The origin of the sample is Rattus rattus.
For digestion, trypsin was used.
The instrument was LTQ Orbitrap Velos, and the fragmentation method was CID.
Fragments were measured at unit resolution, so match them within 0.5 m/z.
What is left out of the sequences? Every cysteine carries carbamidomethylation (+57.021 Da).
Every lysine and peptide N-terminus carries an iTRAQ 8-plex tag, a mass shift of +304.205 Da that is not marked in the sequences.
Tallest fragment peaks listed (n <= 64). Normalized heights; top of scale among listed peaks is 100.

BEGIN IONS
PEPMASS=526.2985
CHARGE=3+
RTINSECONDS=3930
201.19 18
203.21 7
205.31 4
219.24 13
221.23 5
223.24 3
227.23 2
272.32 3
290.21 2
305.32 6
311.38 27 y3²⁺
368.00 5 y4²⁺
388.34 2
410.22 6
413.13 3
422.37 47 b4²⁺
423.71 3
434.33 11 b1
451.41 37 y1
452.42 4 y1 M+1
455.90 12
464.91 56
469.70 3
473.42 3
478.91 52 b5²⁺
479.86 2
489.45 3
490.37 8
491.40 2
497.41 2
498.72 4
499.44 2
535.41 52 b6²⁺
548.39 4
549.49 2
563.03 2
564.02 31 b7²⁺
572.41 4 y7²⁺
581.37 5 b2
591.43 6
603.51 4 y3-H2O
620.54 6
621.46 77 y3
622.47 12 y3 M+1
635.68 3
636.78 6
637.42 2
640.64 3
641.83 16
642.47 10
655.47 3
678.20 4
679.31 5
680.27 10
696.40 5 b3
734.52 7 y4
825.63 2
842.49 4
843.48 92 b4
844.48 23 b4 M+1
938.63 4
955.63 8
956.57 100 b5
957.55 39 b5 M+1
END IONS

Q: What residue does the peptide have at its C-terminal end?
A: The residue is lysine (K).

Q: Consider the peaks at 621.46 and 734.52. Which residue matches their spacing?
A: That is a gap of 113.06, so it matches leucine or isoleucine (L/I) (residue mass 113.08).

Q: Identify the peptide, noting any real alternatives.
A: EFDM(+15.99)ILGK
Reliability: 0.99

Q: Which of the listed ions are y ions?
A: y1, y3, y4 and y7.

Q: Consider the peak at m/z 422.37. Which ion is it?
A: m/z 422.37 is labelled b4²⁺, which refers to the first 4 residues (EFDM), charge 2+.

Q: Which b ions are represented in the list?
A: b1, b2, b3, b4, b5, b6 and b7.